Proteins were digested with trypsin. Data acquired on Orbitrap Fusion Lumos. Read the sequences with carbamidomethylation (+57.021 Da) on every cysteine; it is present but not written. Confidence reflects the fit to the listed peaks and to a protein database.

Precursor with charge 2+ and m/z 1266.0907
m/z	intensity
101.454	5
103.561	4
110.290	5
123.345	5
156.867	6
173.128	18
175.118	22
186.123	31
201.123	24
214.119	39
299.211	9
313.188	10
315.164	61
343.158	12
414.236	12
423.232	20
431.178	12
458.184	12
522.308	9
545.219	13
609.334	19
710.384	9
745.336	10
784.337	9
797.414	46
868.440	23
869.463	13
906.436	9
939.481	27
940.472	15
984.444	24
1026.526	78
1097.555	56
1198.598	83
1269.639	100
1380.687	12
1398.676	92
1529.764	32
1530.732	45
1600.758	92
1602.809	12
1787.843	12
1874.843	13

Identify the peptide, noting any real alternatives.
TVNVEDSWAMEATASAASTSVTFR [99%]

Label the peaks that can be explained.
173.128 [a2]; 175.118 [y1]; 186.123 [internal VN-CO]; 201.123 [b2]; 214.119 [internal VN]; 313.188 [internal VNV]; 315.164 [b3]; 343.158 [internal NVE]; 414.236 [b4]; 423.232 [y3]; 431.178 [internal VEDS]; 458.184 [internal NVED]; 522.308 [y4]; 609.334 [y5]; 710.384 [y6]; 745.336 [b7]; 797.414 [y7]; 868.440 [y8]; 939.481 [y9]; 984.444 [b9-H2O]; 1026.526 [y10]; 1097.555 [y11]; 1198.598 [y12]; 1269.639 [y13]; 1380.687 [y14-H2O]; 1398.676 [y14]; 1600.758 [y16]

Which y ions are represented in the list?
y1, y3, y4, y5, y6, y7, y8, y9, y10, y11, y12, y13, y14 and y16.

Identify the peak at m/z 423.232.
You are looking at y3 at m/z 423.232, which corresponds to the last 3 residues (TFR), charge 1+.